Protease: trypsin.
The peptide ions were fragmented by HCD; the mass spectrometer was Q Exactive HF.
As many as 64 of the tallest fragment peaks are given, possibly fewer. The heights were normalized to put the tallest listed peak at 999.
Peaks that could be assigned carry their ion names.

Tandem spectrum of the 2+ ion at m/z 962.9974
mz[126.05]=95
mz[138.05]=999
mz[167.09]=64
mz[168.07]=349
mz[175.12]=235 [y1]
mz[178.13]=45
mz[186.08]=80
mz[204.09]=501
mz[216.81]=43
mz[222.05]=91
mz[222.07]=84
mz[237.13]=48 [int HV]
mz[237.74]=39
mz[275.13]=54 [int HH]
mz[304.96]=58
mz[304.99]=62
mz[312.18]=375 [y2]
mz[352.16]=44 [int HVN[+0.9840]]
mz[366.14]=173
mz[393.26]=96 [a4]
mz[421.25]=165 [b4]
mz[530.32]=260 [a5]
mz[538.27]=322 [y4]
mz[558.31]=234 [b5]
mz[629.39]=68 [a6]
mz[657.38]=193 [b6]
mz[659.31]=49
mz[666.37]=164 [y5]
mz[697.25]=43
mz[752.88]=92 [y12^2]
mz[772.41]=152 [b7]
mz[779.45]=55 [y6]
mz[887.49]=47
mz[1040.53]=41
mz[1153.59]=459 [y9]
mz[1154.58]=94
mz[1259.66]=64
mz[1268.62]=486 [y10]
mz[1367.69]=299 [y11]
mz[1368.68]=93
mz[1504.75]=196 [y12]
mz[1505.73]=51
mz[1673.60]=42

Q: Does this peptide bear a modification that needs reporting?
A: Yes, list deamidation on N7.

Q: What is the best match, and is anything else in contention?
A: LLGHHVN[+0.9840]GMWLKPEHR (prob. 0.99)

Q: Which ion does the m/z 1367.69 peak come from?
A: The signal at m/z 1367.69 corresponds to y11, namely the last 11 residues (VNGMWLKPEHR), charge 1+.

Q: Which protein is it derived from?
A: Aldehyde dehydrogenase family 16 member A1 (Aldh16a1, Q571I9), residues 39 to 54.

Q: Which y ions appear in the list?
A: y1, y2, y4, y5, y6, y9, y10, y11 and y12.